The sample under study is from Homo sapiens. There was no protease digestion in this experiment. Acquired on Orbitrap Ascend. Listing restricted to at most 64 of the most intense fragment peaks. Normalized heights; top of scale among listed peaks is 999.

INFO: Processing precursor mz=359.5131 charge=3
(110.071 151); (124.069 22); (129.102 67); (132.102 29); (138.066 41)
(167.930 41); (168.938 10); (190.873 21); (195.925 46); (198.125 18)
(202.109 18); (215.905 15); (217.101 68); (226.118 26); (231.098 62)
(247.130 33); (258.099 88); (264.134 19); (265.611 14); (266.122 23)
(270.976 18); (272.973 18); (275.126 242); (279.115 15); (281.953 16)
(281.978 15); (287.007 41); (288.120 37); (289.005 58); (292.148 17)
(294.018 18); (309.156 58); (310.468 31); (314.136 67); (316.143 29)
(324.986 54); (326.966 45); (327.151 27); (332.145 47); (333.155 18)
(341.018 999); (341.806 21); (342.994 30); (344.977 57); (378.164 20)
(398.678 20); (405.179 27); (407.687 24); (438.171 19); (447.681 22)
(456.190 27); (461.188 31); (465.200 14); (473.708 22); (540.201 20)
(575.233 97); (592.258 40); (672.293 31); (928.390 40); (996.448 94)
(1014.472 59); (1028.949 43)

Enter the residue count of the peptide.
9 residues long.

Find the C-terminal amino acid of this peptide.
Leucine or isoleucine [L/I].

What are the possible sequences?
1) HHGENKQNL | very high, 99%

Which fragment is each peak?
b2 275.126; imm H 110.071; b5 575.233; b3-H2O 314.136; b4(2+) 231.098; b3 332.145; b2(2+) 138.066; b5(2+) 288.120; a2 247.130; b4 461.188; y1 132.102; b7-NH3(2+) 407.687; int(HGEN) 438.171; b5-H2O(2+) 279.115

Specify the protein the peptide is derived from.
tRNA-queuosine alpha-mannosyltransferase (GTDC1, Q4AE62), residues 258 to 266.

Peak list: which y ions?
y1.